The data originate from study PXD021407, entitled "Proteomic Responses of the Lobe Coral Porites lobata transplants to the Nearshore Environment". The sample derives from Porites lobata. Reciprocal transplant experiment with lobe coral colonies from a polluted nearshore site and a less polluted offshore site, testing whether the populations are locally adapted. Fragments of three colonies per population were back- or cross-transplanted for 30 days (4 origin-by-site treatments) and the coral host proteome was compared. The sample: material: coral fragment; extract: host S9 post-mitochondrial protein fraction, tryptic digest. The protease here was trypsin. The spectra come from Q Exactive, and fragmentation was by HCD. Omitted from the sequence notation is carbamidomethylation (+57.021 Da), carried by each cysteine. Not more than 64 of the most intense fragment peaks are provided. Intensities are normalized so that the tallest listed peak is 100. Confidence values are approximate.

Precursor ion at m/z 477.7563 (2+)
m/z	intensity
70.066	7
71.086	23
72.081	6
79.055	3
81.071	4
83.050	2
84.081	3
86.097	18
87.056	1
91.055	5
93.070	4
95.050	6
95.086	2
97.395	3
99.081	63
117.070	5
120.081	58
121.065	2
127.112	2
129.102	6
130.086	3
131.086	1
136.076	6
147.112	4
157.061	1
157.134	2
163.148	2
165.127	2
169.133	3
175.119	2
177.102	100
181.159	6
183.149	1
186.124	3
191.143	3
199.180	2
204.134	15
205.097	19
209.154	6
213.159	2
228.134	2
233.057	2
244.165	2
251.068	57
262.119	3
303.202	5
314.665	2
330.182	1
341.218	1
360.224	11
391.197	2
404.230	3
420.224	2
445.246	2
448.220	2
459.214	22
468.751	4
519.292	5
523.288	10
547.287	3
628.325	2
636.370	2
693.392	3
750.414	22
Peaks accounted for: 72.08: imm. V; 84.08: imm. K-NH3; 86.10: imm. L/I; 120.08: imm. F; 129.10: y1-H2O; 130.09: y1-NH3; 136.08: imm. Y; 147.11: y1; 177.10: a2; 186.12: y2-H2O; 204.13: y2; 205.10: b2; 228.13: internal GGL; 262.12: b3; 303.20: y3; 360.22: y4; 391.20: internal GGLY; 468.75: precursor-H2O²⁺; 523.29: y5; 636.37: y6; 693.39: y7; 750.41: y8
Best candidate: GFGGLYGVGK, very strong, 99%
Elemental formula: C45H67N11O12
Intensity explained: 53%
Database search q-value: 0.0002
Source protein: Cytosol aminopeptidase domain-containing protein (PLOB_00004470, A0ABN8N9T8)
Position in protein: 220-229
Protein's organism: Porites lobata
Precursor neutral mass: 953.498 Da
Order not shown by the fragments: G1-F2